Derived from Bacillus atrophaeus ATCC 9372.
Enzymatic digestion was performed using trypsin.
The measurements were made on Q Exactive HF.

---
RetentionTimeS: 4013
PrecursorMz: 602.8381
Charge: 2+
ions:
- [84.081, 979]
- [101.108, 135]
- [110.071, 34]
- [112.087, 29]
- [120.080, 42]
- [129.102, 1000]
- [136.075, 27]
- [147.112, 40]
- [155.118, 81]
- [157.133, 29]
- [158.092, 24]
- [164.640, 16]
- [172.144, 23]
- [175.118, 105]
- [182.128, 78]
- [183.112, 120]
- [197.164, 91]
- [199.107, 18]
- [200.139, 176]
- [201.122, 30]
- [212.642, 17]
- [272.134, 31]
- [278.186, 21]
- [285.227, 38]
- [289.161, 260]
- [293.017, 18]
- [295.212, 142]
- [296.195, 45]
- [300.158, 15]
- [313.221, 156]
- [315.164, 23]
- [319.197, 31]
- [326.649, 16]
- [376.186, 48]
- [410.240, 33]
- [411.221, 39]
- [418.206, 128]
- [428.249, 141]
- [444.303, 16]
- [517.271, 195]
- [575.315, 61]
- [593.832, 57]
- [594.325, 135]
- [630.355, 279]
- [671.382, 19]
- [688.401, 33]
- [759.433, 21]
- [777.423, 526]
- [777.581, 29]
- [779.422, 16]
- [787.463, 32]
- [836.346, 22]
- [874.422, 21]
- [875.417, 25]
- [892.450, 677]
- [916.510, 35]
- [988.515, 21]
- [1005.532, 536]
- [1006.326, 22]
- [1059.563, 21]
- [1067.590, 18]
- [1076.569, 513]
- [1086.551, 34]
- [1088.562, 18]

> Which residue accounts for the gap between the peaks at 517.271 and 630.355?
The step is 113.084; leucine or isoleucine (L/I) has residue mass 113.084 and matches it.

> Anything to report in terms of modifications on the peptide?
None to report.

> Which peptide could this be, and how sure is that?
- KAIDFLVENR [99%]

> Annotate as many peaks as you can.
84.081 (imm. K-17); 892.450 (y7); 1005.532 (y8); 777.423 (y6); 1076.569 (y9); 630.355 (y5); 289.161 (y2); 517.271 (y4); 200.139 (b2); 313.221 (b3); 295.212 (b3-18); 428.249 (b4); 101.108 (a1); 594.325 (p-17^2); 418.206 (y3); 183.112 (b2-17); 175.118 (y1); 182.128 (b2-18); 575.315 (b5); 593.832 (p-18^2); 376.186 (int. IDF); 296.195 (b3-17); 120.080 (imm. F); 411.221 (b4-17); 285.227 (a3); 916.510 (b8); 410.240 (b4-18); 688.401 (b6); 787.463 (b7); 272.134 (y2-17); 112.087 (imm. R-17); 875.417 (y7-17); 158.092 (y1-17); 172.144 (a2); 988.515 (y8-17)

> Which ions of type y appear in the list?
y1, y2, y3, y4, y5, y6, y7, y8 and y9.

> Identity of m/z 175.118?
It is y1 at m/z 175.118: the last residue (R), charge 1+.